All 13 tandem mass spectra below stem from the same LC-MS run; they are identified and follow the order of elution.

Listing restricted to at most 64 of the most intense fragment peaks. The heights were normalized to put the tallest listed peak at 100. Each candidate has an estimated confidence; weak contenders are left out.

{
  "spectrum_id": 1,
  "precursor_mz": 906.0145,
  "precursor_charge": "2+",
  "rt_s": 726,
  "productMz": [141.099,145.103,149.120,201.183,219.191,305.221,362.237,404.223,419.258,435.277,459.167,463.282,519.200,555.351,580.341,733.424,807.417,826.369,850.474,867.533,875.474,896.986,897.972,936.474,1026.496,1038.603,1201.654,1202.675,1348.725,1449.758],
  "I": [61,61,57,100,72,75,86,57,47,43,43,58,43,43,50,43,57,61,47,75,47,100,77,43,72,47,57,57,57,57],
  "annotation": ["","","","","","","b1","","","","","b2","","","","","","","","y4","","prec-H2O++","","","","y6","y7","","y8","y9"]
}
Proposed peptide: (itraq8)-GTFYGNYK(itraq8)PR (0.99)
Calculated monoisotopic mass: 1809.9987 Da
Share of listed intensity explained: 30%
Neutral mass: 1810.014 Da
Order taken from the database: G5-N6, Y7-R10

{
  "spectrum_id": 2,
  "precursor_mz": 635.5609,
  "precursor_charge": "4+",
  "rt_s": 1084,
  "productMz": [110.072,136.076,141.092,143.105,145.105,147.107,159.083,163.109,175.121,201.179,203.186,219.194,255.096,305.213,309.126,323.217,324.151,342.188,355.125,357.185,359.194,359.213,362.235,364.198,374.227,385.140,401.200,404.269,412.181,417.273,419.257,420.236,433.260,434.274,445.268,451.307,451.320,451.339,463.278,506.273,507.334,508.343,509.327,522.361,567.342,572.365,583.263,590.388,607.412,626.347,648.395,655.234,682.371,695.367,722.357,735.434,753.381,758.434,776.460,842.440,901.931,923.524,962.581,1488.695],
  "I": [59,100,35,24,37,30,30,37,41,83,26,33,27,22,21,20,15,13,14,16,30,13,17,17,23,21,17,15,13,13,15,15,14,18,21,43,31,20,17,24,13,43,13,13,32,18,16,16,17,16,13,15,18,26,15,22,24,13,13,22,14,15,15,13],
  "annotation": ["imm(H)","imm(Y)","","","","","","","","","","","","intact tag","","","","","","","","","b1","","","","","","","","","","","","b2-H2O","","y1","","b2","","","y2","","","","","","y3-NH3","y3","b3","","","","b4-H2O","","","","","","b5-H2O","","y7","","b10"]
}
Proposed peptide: (itraq8)-GTYSFYC(cam)APHQGAGMVGK(itraq8) (0.90)
Calculated monoisotopic mass: 2538.2609 Da
Share of listed intensity explained: 29%
Neutral mass: 2538.214 Da
Order taken from the database: S4-H10, G12-M15

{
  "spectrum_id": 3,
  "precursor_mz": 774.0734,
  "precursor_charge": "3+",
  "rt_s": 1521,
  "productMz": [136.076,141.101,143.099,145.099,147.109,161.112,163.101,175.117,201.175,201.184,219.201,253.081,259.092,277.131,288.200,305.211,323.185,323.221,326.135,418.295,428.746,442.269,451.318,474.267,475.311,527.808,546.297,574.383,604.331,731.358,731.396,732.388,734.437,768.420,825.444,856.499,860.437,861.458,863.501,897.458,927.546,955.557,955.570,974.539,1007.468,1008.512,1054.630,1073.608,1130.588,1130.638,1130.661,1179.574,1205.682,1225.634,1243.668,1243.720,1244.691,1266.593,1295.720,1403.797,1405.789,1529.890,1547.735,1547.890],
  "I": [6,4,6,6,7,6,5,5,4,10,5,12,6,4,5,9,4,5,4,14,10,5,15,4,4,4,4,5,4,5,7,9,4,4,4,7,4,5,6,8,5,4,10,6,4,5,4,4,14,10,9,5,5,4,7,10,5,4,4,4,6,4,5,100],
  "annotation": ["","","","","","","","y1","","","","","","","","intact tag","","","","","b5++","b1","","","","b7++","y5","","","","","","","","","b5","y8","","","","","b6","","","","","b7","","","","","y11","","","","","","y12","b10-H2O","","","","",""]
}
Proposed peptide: (itraq8)-HVSIDVVSTAFEGQSAVNR (0.90)
Calculated monoisotopic mass: 2319.2126 Da
Share of listed intensity explained: 15%
Neutral mass: 2319.198 Da
Order taken from the database: V2-D5, T9-F11, E12-Q14, S15-N18

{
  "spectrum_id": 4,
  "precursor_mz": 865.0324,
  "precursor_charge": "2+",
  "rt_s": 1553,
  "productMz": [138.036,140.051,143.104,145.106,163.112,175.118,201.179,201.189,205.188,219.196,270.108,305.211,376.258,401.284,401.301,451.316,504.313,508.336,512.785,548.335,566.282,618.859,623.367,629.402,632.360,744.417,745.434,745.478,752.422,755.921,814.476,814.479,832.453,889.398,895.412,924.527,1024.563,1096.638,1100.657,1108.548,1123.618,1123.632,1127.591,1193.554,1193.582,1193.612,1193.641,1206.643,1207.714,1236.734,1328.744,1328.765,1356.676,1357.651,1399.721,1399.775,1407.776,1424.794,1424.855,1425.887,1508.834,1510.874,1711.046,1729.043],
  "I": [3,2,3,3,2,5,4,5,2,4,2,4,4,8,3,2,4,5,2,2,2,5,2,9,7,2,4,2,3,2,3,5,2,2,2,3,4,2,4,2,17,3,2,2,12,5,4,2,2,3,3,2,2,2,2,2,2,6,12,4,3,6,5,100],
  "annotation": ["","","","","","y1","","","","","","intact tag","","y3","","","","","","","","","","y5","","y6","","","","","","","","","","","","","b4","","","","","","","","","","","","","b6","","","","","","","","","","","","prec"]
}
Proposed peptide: (itraq8)-TK(itraq8)FDIDILR (0.90)
Calculated monoisotopic mass: 1728.0395 Da
Share of listed intensity explained: 40%
Neutral mass: 1728.050 Da
Order taken from the database: T1-F3, I5-D6

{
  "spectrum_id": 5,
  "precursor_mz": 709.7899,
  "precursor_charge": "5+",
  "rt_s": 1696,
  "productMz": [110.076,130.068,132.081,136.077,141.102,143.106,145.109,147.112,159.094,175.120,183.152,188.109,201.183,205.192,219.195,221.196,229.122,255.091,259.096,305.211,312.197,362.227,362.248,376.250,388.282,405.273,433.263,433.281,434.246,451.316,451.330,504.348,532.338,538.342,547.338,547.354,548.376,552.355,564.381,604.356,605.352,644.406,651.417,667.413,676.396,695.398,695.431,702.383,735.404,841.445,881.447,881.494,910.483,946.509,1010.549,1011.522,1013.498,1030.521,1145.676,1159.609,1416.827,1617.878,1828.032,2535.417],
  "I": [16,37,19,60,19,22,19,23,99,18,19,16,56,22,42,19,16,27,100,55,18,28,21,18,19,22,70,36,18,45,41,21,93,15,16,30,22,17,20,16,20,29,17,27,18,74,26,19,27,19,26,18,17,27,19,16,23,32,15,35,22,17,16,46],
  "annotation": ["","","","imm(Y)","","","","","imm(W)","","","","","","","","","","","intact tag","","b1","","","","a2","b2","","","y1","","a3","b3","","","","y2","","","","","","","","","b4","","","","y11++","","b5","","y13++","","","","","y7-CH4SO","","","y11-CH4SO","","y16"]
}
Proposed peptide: (itraq8)-GAVYWEPNK(itraq8)PLTIEEFNM(ox)PRPK(itraq8) (0.90)
Calculated monoisotopic mass: 3543.9316 Da
Share of listed intensity explained: 38%
Source protein: Enoyl reductase (ER) domain-containing protein (Ahy_A03g012282, A0A445DSZ0)
Neutral mass: 3543.913 Da
Order taken from the database: P7-K9, P10-L11, T12-R20

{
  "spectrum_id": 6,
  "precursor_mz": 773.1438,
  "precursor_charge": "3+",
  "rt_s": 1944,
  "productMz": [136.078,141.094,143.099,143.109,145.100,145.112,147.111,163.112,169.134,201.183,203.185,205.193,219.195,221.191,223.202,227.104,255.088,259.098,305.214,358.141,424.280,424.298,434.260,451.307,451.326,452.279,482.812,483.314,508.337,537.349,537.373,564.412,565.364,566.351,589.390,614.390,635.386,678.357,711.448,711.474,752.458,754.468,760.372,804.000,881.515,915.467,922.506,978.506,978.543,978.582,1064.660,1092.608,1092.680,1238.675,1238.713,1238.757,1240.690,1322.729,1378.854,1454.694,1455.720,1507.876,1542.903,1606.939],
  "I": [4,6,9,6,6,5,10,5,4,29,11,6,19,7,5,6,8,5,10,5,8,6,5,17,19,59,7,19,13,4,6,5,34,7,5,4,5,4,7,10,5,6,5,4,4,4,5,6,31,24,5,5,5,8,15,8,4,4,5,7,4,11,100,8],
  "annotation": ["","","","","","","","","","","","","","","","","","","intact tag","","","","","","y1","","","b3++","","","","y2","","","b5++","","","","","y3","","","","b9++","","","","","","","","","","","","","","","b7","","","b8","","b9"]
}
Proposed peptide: (itraq8)-K(itraq8)LDVLSNEVFIK(itraq8) (0.90)
Calculated monoisotopic mass: 2316.4185 Da
Share of listed intensity explained: 14%
Source protein: Fructose-1,6-bisphosphatase, cytosolic (Ahy_A05g021850, A0A444YX51)
Neutral mass: 2316.410 Da
Order taken from the database: K1-D3, V4-L5, S6-N7

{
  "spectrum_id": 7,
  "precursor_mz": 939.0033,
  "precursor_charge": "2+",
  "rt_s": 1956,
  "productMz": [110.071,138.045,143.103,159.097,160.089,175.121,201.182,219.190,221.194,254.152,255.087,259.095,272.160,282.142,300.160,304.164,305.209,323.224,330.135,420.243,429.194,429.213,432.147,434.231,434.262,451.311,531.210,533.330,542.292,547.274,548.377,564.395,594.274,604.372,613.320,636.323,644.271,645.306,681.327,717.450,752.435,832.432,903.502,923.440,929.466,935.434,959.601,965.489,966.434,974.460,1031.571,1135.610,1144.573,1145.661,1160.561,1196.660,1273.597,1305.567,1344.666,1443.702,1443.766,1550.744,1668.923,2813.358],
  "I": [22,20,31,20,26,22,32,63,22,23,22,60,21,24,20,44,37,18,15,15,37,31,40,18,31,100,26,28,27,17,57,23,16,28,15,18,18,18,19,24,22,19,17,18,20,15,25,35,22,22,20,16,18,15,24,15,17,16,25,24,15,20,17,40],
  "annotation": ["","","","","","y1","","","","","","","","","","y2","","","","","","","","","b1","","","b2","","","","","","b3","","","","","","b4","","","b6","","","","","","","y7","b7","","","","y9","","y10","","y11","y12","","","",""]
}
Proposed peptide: (itraq8)-EVALGEQWIQDER (0.99)
Calculated monoisotopic mass: 1875.9633 Da
Share of listed intensity explained: 20%
Neutral mass: 1875.992 Da
Order taken from the database: G5-E6, W8-D11

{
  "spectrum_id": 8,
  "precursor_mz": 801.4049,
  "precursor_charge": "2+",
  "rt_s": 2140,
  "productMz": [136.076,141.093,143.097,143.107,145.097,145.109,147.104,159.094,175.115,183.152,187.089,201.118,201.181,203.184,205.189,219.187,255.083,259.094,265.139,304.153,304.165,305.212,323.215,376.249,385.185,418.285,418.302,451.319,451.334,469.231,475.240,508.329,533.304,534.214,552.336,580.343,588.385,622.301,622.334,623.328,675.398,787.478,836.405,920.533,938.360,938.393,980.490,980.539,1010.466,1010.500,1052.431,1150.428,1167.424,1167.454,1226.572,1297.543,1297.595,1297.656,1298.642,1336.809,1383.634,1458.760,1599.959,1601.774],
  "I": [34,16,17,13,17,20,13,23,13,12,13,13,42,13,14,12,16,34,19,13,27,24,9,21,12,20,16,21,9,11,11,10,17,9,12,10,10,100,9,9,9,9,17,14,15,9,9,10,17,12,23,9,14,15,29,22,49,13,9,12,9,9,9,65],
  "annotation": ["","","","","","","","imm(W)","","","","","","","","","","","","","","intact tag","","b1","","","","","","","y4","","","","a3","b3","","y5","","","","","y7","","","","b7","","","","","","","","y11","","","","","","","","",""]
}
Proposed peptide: (itraq8)-AGFGEVDFGWGR (0.90)
Calculated monoisotopic mass: 1600.7941 Da
Share of listed intensity explained: 23%
Source protein: Benzyl alcohol O-benzoyltransferase (Ahy_B08g089998, A0A444XZD6)
Neutral mass: 1600.795 Da
Order taken from the database: G2-F3, G4-E5, V6-D7, G9-R12

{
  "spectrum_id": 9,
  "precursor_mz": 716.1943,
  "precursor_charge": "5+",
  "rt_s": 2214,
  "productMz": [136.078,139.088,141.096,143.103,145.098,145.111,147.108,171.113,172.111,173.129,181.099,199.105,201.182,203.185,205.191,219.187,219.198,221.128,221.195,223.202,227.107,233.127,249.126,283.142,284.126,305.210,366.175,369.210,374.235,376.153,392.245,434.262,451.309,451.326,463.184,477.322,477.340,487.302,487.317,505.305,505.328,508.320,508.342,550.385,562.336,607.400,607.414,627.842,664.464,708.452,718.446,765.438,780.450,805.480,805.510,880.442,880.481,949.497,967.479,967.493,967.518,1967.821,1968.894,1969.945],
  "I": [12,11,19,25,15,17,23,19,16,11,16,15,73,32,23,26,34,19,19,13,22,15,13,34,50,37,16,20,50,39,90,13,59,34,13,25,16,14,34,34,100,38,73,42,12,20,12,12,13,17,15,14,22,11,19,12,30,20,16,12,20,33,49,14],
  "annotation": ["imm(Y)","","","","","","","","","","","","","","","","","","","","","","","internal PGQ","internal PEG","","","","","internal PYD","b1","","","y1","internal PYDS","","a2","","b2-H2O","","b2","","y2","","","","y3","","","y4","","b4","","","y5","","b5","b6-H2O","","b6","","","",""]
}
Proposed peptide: (itraq8)-SLPYDSPGQTFVAFEK(itraq8)PEGLPTVGK(itraq8) (0.90)
Calculated monoisotopic mass: 3575.9644 Da
Share of listed intensity explained: 36%
Neutral mass: 3575.935 Da
Order taken from the database: P3-Y4, P7-L20

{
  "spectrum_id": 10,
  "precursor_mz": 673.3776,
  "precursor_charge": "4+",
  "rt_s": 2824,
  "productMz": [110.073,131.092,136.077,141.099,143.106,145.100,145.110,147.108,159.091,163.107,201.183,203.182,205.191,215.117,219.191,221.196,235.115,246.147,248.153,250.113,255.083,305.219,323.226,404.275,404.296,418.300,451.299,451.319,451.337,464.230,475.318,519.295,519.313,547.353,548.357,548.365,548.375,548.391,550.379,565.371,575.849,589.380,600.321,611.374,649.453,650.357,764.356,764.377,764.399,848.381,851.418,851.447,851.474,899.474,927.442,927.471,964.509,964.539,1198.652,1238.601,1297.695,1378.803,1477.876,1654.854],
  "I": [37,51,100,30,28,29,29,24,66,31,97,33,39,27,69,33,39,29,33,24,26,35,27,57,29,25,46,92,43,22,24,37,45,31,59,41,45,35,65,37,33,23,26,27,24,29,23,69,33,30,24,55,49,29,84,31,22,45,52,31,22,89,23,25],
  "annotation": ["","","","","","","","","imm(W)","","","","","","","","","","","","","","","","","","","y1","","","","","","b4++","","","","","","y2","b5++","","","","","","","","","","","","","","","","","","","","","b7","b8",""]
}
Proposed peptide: (itraq8)-K(itraq8)VQEGVEVFDSIWNK(itraq8) (0.90)
Calculated monoisotopic mass: 2689.5207 Da
Share of listed intensity explained: 14%
Neutral mass: 2689.481 Da
Order taken from the database: K1-E4, V6-E7, F9-W13

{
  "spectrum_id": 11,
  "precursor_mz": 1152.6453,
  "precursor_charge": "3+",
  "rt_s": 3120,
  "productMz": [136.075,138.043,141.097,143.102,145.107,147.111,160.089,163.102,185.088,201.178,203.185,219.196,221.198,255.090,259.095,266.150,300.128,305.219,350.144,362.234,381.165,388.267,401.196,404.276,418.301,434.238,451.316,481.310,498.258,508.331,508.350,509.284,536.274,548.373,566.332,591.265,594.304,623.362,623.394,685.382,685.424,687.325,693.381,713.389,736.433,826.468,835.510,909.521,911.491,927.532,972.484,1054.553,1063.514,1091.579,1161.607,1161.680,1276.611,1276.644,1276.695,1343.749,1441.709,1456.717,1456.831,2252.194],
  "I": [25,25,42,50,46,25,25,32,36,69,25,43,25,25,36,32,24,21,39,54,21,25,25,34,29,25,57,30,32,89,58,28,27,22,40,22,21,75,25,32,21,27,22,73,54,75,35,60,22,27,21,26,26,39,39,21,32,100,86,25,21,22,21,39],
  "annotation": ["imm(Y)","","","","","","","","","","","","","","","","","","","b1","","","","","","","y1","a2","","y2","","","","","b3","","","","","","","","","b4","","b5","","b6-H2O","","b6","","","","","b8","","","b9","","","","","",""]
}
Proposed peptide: (itraq8)-GFGFITYADPSVVDQVIQENHVINGK(itraq8) (0.90)
Calculated monoisotopic mass: 3454.8346 Da
Share of listed intensity explained: 28%
Neutral mass: 3454.914 Da
Order taken from the database: F2-G3, Y7-A8, P10-N24

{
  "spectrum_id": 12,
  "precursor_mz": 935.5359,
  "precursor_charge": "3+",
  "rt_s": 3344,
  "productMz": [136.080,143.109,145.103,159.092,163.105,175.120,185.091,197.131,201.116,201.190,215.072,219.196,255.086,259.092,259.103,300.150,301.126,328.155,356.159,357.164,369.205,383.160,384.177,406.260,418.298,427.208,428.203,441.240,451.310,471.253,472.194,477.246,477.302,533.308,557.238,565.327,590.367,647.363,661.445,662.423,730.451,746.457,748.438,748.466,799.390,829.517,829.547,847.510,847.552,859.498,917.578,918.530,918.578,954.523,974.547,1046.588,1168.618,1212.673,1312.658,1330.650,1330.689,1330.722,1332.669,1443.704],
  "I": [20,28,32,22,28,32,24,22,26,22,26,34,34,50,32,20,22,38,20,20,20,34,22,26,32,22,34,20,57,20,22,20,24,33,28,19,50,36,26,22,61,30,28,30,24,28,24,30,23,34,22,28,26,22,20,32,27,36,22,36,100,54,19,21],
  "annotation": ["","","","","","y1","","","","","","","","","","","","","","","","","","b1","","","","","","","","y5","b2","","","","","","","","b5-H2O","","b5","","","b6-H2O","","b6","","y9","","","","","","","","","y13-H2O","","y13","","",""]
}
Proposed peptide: (itraq8)-TALASVAQTTIIPMQDVLGLGSSAR (0.90)
Calculated monoisotopic mass: 2803.5420 Da
Share of listed intensity explained: 21%
Neutral mass: 2803.586 Da
Order taken from the database: L3-S5, A7-I12, P13-D16, V17-L20, G21-A24

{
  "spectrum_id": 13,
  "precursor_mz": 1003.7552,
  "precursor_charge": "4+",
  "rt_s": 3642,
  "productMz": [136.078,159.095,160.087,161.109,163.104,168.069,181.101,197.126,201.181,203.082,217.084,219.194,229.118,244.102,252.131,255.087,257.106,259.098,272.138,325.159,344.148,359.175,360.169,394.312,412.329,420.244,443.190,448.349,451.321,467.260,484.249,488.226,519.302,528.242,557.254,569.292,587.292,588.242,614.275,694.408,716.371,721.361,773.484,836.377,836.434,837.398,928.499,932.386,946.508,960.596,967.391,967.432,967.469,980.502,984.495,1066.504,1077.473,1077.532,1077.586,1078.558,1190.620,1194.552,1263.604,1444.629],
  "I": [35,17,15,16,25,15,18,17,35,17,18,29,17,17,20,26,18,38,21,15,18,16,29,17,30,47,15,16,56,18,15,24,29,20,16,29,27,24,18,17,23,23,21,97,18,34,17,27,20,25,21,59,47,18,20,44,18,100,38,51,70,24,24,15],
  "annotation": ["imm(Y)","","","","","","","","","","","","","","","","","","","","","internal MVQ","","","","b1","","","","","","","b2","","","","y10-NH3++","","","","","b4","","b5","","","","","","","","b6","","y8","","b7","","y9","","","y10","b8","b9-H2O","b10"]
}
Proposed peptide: (itraq8)-DVSDDMVQSYFSPFNEVESELVLPTALREPYM (0.90)
Calculated monoisotopic mass: 4010.9112 Da
Share of listed intensity explained: 36%
Source protein: 3-hydroxyisobutyryl-CoA hydrolase (Ahy_A06g030564, A0A445CWR9)
Neutral mass: 4010.992 Da
Order taken from the database: S3-D4, S9-Y10, F11-V22, T25-M32

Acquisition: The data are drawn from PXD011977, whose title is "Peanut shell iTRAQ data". This sample is of Arachis hypogaea origin. Sample details: run type: fraction series; material: shell; extract: high-pH reversed-phase peptide fraction; itraq channels: mixed treatment conditions. The protease here was trypsin. Data were collected on TripleTOF 5600.